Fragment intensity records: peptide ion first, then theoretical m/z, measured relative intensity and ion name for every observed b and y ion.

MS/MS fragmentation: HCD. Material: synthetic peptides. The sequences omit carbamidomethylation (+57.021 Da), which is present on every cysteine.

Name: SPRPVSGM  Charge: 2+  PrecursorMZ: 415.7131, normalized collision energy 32
[150.058, 999] <y1>;
[681.368, 509] <b7>;
[207.080, 430] <y2>;
[537.314, 400] <b5>;
[624.346, 330] <b6>;
[341.193, 320] <b3>;
[646.334, 120] <y6>;
[294.112, 70] <y3>;
[743.387, 70] <y7>;
[185.092, 40] <b2>;
[219.627, 30] <b4^2>;
[269.161, 30] <b5^2>;
[438.246, 30] <b4>;
[490.233, 30] <y5>;
[372.197, 20] <y7^2>;
[312.677, 10] <b6^2>

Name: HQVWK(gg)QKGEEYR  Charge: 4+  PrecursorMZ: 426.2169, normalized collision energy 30
[653.289, 999] <y5>;
[365.193, 939] <b3>;
[266.125, 839] <b2>;
[338.182, 769] <y2>;
[467.225, 480] <y3>;
[576.294, 480] <y8^2>;
[781.384, 330] <y6>;
[175.119, 240] <y1>;
[551.273, 230] <b4>;
[391.196, 180] <y6^2>;
[455.225, 160] <y7^2>;
[596.267, 150] <y4>;
[909.442, 140] <y7>;
[276.140, 100] <b4^2>;
[669.333, 100] <y9^2>;
[397.209, 80] <b5^2>;
[525.286, 80] <b7^2>;
[446.558, 40] <y9^3>

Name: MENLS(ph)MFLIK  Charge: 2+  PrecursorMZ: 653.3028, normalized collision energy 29
[261.090, 999] <b2>;
[147.113, 879] <y1>;
[1045.515, 609] <y8>;
[375.133, 529] <b3>;
[818.388, 490] <y6>;
[260.197, 460] <y2>;
[520.349, 390] <y4>;
[373.281, 210] <y3>;
[651.390, 210] <y5>;
[931.472, 180] <y7>